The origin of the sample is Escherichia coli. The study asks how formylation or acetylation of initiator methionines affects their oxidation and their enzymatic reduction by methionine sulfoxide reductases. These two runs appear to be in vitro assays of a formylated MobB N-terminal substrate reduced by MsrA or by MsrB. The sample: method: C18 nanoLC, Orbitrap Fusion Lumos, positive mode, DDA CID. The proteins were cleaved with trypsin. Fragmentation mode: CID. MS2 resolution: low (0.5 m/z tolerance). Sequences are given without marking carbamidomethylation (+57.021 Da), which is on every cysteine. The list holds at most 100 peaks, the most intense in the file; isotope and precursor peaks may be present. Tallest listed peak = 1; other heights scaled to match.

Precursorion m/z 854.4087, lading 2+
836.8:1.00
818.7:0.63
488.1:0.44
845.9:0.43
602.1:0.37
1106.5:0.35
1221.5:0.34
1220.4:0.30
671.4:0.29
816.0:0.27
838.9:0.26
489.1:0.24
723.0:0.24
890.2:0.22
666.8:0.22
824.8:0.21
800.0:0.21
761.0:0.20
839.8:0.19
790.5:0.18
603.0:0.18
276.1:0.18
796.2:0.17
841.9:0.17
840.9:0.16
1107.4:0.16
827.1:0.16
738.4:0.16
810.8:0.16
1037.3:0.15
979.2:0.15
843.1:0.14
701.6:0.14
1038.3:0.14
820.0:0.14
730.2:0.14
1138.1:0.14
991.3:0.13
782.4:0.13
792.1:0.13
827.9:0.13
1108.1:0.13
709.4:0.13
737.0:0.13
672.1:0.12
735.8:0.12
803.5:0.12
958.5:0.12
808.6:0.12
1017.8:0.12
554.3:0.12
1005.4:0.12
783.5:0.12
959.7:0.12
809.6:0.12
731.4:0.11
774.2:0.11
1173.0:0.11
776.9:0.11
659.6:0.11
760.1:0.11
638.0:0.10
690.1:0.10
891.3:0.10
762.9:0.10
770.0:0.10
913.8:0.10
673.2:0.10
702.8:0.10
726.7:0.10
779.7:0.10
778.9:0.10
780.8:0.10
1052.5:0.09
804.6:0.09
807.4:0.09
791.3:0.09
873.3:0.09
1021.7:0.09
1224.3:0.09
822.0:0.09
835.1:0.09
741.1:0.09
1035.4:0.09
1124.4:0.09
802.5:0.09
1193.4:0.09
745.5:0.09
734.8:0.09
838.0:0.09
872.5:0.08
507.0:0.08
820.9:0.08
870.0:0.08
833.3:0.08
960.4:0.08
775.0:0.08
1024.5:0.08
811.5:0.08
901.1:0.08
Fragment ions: y2 = 276.1, y4 = 488.1, y5 = 602.1, y5 iso1 = 603.0, b6 = 671.4, y7 = 730.2, y8 = 890.2, y8 iso1 = 891.3, b8-H2O = 960.4, b9 = 1035.4, y9 = 1037.3, b10 = 1106.5, b10 iso1 = 1107.4, b11 = 1220.4
Call: (+26)-LFVVDAFCGANPDTR
Chance of being right: 0.85
Lower-ranked matches: other (0.15)
Modifications: an acetaldehyde adduct on the N-terminus
Theoretical neutral mass: 1706.8086 Da
Error: -3.4 ppm
Explained intensity: 20%
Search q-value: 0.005
From protein: Phosphoenolpyruvate carboxykinase (ATP) (pckA, Q8X733)
Position in protein: 118-132
Taxon: Escherichia coli
Measured neutral mass: 1706.803 Da
Order not fixed by the main ion series: L1-A6, P12-D13, T14-R15